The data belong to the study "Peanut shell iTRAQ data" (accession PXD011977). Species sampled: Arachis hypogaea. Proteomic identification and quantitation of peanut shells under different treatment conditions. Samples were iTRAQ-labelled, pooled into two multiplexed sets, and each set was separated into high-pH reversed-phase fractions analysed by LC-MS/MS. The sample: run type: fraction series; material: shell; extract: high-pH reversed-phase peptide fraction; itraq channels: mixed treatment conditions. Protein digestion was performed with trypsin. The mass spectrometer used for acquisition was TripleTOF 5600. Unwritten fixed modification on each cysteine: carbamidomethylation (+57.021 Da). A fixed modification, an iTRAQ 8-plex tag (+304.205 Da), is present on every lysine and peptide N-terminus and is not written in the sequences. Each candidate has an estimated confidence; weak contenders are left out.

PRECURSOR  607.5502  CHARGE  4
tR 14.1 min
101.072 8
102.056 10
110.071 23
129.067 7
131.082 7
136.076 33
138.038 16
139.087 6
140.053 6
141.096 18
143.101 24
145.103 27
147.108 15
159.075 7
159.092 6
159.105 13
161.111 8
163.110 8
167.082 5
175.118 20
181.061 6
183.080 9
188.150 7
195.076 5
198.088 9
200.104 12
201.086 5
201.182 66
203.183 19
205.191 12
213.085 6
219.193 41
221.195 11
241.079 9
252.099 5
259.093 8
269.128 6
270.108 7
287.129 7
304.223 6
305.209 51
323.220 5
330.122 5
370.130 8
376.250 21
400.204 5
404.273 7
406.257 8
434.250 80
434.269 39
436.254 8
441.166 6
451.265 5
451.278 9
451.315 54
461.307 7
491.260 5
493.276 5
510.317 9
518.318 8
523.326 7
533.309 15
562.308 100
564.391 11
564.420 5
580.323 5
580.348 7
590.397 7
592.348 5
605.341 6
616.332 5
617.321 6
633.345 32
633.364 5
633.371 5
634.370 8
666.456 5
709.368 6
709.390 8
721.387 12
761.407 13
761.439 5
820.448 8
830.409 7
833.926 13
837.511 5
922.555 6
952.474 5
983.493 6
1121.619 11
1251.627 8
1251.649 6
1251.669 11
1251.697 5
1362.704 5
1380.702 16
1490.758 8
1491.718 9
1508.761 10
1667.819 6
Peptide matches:
#1 EQAQSAQEEAEEWKR [99%]
Mods: only the fixed ones; Molecular formula: C89[13C]14H163N29[15N]2O36; Theoretical neutral mass: 2426.2287 Da; Mass error: -23.5 ppm; Intensity explained: 33%; Bonds covered: 9 of 14; Measured neutral mass: 2426.172 Da; Stretches of unproven order: S5-A6, E9-E11, E12-K14
Fragment matches: 101.072 Q immonium, 102.056 E immonium, 159.092 W immonium, 175.118 y(1), 305.209 intact tag, 406.257 a(1), 434.250 b(1), 562.308 b(2), 590.397 y(2)-NH3, 616.332 b(3)-NH3, 617.321 y(7)-H2O++, 633.345 b(3), 761.407 b(4), 833.926 y(11)++, 922.555 y(4), 1251.669 y(7), 1362.704 y(8)-H2O, 1380.702 y(8), 1490.758 y(9)-H2O, 1491.718 y(9)-NH3, 1508.761 y(9)